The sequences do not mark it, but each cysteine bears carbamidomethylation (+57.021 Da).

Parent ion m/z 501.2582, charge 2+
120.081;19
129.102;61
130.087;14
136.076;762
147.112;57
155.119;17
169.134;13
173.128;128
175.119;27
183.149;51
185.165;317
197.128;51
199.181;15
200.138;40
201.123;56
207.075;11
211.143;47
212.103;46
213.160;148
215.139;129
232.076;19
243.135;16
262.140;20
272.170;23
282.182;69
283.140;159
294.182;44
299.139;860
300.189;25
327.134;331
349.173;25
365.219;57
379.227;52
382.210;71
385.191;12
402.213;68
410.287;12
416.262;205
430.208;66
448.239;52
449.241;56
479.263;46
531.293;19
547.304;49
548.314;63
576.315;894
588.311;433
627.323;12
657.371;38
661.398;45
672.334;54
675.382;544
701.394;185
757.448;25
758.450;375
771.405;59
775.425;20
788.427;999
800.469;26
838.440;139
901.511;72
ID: YYVPNAFK
ID confidence: 99%
PTMs: none
Backbone bonds with an ion: 7 of 7
Neutral mass: 1000.502 Da
Ions assigned:
m/z 147.112: y1+
m/z 294.182: y2+
m/z 365.219: y3+
m/z 479.263: y4+
m/z 576.315: y5+
m/z 675.382: y6+
m/z 838.440: y7+
m/z 327.134: b2+
m/z 129.102: y1-H2O+
m/z 130.087: y1-NH3+
m/z 299.139: a2+
m/z 169.134: int VP-CO
m/z 197.128: int VP
m/z 212.103: int PN
m/z 283.140: int PNA
m/z 382.210: int VPNA
m/z 430.208: int PNAF
m/z 120.081: Imm-F
m/z 136.076: Imm-Y

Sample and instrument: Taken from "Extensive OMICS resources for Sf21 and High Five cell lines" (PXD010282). The study's record names Spodoptera frugiperda and Trichoplusia ni. Sample details: strain: High Five; material: cells; extract: tryptic peptides, high pH reversed-phase prefractionated; method: MaxQuant Andromeda peak list, HCD FTMS. The digesting enzyme was trypsin. Multiply charged fragments may be listed at their singly charged m/z, since the data were charge-deconvoluted.